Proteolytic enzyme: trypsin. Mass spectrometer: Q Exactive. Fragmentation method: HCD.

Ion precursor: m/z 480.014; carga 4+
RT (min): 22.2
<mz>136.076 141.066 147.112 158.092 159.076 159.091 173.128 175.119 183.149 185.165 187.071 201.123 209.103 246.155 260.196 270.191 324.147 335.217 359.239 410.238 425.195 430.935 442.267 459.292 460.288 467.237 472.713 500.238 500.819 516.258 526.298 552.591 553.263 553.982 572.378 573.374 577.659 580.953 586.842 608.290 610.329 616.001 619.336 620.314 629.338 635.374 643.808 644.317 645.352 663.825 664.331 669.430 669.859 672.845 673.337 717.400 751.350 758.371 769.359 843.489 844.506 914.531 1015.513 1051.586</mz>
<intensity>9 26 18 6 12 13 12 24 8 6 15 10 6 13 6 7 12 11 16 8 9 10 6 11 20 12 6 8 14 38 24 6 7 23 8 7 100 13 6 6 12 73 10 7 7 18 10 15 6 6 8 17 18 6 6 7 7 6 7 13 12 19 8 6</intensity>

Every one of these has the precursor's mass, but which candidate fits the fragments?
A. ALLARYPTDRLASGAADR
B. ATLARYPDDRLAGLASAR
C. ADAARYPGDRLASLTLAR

Selected: C, ADAARYPGDRLASLTLAR.

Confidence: very high
Identified fragments: 577.66 y16+++, 616.00 y17+++, 175.12 y1, 553.98 y15+++, 460.29 y4, 635.37 y12++, 359.24 y3, 187.07 b2, 500.82 y9++, 246.16 y2, 173.13 int SL-CO, 610.33 int PGDRLA, 467.24 b5-H2O, 159.08 a2, 201.12 int SL, 136.08 imm Y, 664.33 b13-NH3++, 573.37 y5, 270.19 int RL, 620.31 b12-H2O++, 586.84 y11++, 158.09 y1-NH3, 672.85 b13++, 663.83 b13-H2O++